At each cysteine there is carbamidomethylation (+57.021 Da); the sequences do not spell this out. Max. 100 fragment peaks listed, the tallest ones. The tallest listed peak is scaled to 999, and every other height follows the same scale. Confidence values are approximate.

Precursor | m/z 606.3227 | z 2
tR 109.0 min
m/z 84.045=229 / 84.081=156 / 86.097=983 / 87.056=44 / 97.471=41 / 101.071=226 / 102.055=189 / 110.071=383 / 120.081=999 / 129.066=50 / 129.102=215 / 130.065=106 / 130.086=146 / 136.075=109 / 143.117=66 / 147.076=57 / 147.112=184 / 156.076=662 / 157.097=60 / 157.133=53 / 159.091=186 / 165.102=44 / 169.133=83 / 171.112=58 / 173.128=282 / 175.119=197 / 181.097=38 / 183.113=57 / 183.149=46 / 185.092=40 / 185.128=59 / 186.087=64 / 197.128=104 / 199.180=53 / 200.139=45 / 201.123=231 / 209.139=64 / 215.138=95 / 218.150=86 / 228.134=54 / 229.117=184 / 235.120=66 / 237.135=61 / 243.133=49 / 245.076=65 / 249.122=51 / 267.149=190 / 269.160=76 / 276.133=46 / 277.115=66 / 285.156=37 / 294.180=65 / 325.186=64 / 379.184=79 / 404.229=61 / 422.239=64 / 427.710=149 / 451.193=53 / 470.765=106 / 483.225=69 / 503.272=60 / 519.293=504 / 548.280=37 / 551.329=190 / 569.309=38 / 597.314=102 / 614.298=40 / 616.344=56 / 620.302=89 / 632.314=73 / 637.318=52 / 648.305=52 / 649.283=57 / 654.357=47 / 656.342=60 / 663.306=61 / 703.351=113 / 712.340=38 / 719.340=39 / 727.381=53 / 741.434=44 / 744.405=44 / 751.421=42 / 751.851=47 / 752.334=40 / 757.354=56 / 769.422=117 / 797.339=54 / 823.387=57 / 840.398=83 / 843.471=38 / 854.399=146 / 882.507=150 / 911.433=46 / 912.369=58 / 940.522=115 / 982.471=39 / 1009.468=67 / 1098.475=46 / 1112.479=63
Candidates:
1. SSPPVQFSLLH: confident, 99%
PTMs: none | Elemental formula: C56H86N14O16 | Calculated monoisotopic mass: 1210.6346 Da | Cleavages seen: 7 of 10 | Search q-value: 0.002 | Species: Mus musculus | Neutral mass: 1210.631 Da | Residues the ladder does not order: F7-L9
Identified fragments:
F immonium: 120.08
L/I immonium: 86.10
y1: 156.08
y9^2: 519.29
H immonium: 110.07
Q-17 immonium: 84.05
Q immonium: 101.07
y8: 940.52
y8^2: 470.77
prec-18^2: 597.31
y2: 269.16
internal PPV: 294.18
y7^2: 422.24
internal PVQ: 325.19
internal PPVQFS: 656.34
a2: 147.08
y5: 616.34
y6-17: 727.38
y6: 744.41
y7: 843.47
internal PPVQF: 569.31

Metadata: The sample was prepared from Mus musculus. The protein sample was treated with trypsin for digestion. Spectra were acquired by HCD fragmentation; the instrument was Q Exactive Plus.